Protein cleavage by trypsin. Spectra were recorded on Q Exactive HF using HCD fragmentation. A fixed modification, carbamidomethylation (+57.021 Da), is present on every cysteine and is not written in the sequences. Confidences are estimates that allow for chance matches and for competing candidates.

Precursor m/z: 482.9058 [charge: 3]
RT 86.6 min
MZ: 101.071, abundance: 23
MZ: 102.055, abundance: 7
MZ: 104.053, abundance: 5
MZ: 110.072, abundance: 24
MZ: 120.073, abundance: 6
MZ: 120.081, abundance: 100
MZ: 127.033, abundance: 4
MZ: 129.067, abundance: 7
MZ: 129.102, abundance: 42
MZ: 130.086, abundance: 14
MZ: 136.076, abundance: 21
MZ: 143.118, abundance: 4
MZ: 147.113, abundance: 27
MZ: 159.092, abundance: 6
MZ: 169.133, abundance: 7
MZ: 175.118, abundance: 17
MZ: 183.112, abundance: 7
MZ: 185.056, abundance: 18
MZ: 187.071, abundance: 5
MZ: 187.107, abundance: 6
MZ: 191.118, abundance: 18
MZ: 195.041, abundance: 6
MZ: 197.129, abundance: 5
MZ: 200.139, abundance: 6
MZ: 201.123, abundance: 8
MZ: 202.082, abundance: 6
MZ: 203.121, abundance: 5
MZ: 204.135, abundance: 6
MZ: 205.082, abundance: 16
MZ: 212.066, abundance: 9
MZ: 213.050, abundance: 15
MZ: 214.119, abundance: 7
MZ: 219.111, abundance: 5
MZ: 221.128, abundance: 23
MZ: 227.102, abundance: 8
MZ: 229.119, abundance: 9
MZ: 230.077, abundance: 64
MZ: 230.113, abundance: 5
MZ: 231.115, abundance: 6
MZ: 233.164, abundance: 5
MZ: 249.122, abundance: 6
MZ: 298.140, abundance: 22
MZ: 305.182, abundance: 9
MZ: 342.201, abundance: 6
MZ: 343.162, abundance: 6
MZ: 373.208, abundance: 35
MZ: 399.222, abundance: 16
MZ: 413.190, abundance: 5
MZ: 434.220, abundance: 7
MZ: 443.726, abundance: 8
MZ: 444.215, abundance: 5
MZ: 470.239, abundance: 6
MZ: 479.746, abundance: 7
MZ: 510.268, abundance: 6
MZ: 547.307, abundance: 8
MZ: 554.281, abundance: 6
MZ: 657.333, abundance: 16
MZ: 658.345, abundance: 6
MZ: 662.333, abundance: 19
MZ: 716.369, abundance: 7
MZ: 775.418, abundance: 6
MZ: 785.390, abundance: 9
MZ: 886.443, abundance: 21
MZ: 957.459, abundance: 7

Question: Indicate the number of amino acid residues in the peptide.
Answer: 12 residues in total.

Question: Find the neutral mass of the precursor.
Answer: The calculation (m/z − 1.00728) × 3 returns 1445.696 Da.

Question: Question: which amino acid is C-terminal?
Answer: The residue is lysine (K).

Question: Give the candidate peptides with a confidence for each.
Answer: DNIFATQFHPEK, probability 0.99

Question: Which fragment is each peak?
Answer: 147.113 = y1, 373.208 = y3, 187.107 = y3^2+, 510.268 = y4, 657.333 = y5, 785.390 = y6, 886.443 = y7, 443.726 = y7^2+, 230.077 = b2, 343.162 = b3, 129.102 = y1-H2O, 130.086 = y1-NH3, 470.239 = y8-H2O^2+, 212.066 = b2-H2O, 213.050 = b2-NH3, 202.082 = a2, 191.118 = FA-CO internal, 219.111 = FA internal, 227.102 = PE internal, 230.113 = TQ internal, 413.190 = QFH internal, 101.071 = Q immonium, 102.055 = E immonium, 110.072 = H immonium, 120.081 = F immonium

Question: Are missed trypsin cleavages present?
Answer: Count: 0.

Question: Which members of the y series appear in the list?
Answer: y1, y3, y4, y5, y6 and y7.

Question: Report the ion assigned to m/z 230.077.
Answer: The identity of the m/z 230.077 peak is b2: the first 2 residues (DN), charge 1+.

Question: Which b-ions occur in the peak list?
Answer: b2 and b3.